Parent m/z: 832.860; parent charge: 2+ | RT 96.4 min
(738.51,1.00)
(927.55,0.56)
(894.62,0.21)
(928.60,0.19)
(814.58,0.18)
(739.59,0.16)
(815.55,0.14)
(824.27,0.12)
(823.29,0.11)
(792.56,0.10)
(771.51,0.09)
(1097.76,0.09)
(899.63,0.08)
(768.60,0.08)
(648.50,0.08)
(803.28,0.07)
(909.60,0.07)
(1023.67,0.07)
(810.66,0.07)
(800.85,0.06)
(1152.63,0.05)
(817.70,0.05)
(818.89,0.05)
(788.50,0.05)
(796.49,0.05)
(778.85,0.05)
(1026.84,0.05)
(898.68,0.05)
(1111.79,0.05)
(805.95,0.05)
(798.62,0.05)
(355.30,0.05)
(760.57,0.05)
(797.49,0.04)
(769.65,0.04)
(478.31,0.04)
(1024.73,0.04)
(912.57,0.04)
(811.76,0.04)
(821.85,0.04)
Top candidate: AFYMEEGVPYC(+71.04)ER [medium]
Observed mass: 1663.705 Da
Ion assignments:
- 478.31: y3
- 738.51: y5
- 894.62: y7
- 1023.67: y8
- 1152.63: y9
- 771.51: b6
- 927.55: b8
- 909.60: b8-H2O
- 899.63: a8
- 824.27: parent-H2O²⁺
- 739.59: y5 iso1
- 928.60: b8 iso1

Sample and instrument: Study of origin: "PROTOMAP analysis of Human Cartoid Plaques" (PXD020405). The sample analysed here came from Homo sapiens. Experimental condition: material: carotid atherosclerotic plaque tissue; clinical group: carotid atherosclerosis; method: SDS-PAGE in-gel tryptic digest, label-free LC-MS/MS; fraction: gel band 11. The digestion used trypsin. The fragmentation method was CID. MS2 resolution: low (0.5 m/z tolerance).